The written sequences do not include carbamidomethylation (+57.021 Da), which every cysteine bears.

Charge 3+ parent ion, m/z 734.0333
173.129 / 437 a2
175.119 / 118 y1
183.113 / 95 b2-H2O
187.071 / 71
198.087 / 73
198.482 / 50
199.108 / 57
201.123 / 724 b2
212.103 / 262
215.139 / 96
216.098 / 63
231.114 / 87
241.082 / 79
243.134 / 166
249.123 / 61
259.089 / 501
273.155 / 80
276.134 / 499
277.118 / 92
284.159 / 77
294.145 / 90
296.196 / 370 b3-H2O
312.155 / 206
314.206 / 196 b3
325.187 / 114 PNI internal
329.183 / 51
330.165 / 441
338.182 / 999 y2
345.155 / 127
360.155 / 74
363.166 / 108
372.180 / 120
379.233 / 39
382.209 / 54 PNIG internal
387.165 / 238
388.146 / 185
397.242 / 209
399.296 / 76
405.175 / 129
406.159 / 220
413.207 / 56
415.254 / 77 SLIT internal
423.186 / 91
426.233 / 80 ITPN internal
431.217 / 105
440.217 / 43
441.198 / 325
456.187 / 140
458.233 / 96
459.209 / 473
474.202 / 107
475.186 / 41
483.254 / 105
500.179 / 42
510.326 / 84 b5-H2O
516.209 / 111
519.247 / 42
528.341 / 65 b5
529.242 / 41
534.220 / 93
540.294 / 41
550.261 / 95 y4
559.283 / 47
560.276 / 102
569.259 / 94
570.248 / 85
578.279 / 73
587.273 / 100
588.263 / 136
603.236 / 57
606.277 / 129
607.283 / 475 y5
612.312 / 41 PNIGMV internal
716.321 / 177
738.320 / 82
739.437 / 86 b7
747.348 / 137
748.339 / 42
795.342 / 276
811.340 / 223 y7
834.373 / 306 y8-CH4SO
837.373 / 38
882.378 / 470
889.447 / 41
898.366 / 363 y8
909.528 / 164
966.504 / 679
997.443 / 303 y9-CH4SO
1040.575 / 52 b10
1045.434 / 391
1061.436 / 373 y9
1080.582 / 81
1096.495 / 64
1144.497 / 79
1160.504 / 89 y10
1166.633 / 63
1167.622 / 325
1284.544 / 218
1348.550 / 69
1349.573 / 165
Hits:
- ISLITPNIGMVYSGM[+15.9949]GPDYR [medium, 70%]
- ISLITPNIGM[+15.9949]VYSGMGPDYR [very low, 25%]
Protein match: Proteasome subunit alpha type (SMACR_06755, A0A8S8ZT95)
Observed mass: 2199.078 Da

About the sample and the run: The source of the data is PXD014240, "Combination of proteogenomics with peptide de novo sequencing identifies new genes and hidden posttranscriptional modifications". The sample was obtained from Sordaria macrospora. Conditions of this sample: strain: R19027 (wild type); genotype: wild type; genome: PRJNA391581; material: mycelium; time: 7 days; medium: BMM liquid medium; method: trypsin digestion, pH 8. Proteins were subjected to digestion with trypsin.